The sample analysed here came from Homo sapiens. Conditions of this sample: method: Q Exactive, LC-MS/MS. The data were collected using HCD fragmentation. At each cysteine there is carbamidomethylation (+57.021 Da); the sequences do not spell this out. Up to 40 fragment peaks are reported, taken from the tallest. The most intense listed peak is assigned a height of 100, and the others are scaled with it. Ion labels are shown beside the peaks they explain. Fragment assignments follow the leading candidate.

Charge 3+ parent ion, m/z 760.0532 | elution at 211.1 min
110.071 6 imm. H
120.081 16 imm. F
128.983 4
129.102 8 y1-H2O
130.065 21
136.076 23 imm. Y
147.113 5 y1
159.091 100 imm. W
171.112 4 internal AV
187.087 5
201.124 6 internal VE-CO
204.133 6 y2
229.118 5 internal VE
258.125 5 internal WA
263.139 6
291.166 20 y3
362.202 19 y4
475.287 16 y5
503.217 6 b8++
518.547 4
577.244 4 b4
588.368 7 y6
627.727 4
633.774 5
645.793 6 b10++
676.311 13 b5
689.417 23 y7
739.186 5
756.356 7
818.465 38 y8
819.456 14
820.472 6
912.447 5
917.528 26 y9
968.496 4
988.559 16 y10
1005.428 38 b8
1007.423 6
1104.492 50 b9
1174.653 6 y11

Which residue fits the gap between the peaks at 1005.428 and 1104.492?
A gap of 99.064 fits valine (V), residue mass 99.068.

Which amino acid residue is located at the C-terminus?
The residue is lysine (K).

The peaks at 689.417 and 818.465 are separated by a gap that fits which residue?
Peak-to-peak difference 129.048; matches glutamate (E), residue mass 129.043.

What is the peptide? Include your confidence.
{"YFEHVEEAVWAVETLIASGK": "secure"}

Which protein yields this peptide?
Betaine--homocysteine S-methyltransferase 1 (BHMT, Q93088), residues 160 to 179.

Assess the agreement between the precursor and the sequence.
The theoretical m/z is 760.0512, which gives an error of +2.6 ppm.

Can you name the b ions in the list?
b4, b5, b8, b9 and b10.